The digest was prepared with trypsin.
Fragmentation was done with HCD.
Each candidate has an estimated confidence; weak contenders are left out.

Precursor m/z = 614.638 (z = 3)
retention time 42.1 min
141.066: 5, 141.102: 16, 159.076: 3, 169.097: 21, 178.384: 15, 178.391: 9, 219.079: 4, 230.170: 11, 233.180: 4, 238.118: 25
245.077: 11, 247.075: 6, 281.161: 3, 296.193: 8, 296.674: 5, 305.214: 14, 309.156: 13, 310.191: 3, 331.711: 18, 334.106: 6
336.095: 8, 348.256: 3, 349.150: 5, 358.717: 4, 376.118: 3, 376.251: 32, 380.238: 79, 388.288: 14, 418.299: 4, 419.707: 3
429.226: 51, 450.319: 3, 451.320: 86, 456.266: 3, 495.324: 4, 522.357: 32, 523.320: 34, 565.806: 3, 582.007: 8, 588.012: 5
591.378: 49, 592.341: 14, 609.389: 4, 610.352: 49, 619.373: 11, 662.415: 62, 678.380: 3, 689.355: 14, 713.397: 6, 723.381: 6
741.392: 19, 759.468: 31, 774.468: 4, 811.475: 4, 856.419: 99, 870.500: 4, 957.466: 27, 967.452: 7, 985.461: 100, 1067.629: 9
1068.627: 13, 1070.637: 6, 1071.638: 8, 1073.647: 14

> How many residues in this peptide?
The peptide is 11 residues long.

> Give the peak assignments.
y1 (451.320) | y2 (522.357) | y3 (689.355) | y5++ (429.226) | b1 (376.251) | b2 (523.320) | b3 (610.352) | b4 (741.392) | b5 (856.419) | b6 (985.461) | y3-H3PO4 (591.378) | y3-H3PO4++ (296.193) | y4-H3PO4 (662.415) | y4-H3PO4++ (331.711) | y5-H3PO4 (759.468) | y5-H3PO4++ (380.238) | b3-H2O (592.341) | b4-H2O (723.381) | b6-H2O (967.452) | a1 (348.256) | a2 (495.324) | a4 (713.397) | a6 (957.466) | int(PA-CO) (141.102) | int(PA) (169.097) | int(SM) (219.079) | int(DE) (245.077) | int(MD) (247.075) | int(SMD) (334.106) | int(PAS[Phospho]) (336.095) | int(MDE) (376.118) | whole tag (305.214)

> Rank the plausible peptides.
[TMTpro]-AFSMDEPAS[Phospho]AK[TMTpro]
Confidence: near certain

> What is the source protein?
G-protein coupled receptor family C group 5 member C (Gprc5c, Q8K3J9), residues 341 to 351.

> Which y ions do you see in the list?
y1, y2, y3 and y5.

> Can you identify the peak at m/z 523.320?
m/z: 523.320 | Ion: b2 | Description: the first 2 residues (AF), charge 1+

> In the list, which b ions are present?
b1, b2, b3, b4, b5 and b6.